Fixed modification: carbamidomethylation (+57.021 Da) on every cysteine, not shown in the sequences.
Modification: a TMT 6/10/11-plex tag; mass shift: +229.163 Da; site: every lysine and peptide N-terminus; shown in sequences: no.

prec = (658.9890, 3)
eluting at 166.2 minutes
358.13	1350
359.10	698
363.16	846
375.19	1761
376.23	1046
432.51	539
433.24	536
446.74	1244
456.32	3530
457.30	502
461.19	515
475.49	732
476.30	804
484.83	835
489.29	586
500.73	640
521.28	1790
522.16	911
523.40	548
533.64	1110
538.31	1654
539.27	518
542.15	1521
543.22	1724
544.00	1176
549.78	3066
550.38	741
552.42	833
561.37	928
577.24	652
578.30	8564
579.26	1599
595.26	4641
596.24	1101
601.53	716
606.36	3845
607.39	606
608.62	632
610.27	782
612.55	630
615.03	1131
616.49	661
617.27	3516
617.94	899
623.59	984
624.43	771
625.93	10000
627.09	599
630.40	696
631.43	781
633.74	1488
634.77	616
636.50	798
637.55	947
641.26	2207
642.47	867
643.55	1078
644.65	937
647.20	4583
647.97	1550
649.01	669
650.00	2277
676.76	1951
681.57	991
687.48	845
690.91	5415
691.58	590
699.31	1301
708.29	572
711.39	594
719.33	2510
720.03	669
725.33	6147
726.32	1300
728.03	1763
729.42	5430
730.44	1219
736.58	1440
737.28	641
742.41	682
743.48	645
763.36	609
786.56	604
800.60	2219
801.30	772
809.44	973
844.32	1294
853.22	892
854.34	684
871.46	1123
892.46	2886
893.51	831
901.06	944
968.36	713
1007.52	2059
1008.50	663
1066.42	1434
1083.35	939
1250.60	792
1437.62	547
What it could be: not identified
Measured neutral mass: 1973.945 Da

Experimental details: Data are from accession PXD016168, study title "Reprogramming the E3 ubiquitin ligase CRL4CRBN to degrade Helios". Sample from Homo sapiens. Sample details: run type: fraction series; strain: Jurkat; material: cells; health: T-cell acute lymphoblastic leukemia cell line; time: 4 hours; tmt channels: vehicle (DMSO) x3, ALV1 1 µM, ALV2 1 µM; fraction: 1. The sample was digested using trypsin. Mass spectrometer Orbitrap Fusion Lumos, fragmentation CID. The fragment scans are low resolution (about ±0.5 m/z).